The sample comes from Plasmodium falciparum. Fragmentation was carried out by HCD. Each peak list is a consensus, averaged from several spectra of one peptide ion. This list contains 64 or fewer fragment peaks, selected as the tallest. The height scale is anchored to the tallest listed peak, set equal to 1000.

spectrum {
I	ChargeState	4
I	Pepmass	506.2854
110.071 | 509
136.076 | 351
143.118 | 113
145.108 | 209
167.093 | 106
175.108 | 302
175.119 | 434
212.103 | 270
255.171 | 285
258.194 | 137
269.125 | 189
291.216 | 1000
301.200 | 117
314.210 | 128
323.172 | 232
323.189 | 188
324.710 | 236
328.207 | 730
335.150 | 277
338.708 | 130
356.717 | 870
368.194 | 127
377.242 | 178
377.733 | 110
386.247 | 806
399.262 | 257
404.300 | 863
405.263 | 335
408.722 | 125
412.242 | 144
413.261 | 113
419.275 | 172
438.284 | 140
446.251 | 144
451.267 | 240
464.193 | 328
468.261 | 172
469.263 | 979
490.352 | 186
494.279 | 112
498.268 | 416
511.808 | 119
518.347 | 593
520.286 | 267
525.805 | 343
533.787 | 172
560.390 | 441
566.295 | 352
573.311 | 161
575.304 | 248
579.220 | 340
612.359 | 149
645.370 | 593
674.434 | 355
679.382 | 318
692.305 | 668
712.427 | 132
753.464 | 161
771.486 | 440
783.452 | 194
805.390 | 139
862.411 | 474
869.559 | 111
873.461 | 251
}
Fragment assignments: 110.071 (H immonium) | 136.076 (Y immonium) | 145.108 (whole tag) | 175.119 (y1) | 338.708 (b3++) | 408.722 (y6++) | 412.242 (b4++) | 451.267 (y3) | 469.263 (b5++) | 525.805 (b6++) | 566.295 (y4) | 679.382 (y5) | 873.461 (y7)
Candidates, best first:
  [+144.1021]-K[+144.1021]C[+57.0215]VFNLVGHLDYIR 99%
Mods: an iTRAQ 4-plex tag on the N-terminus, an iTRAQ 4-plex tag on K1 and carbamidomethylation on C2
Residues the ladder does not order: K1-V3, Y12-I13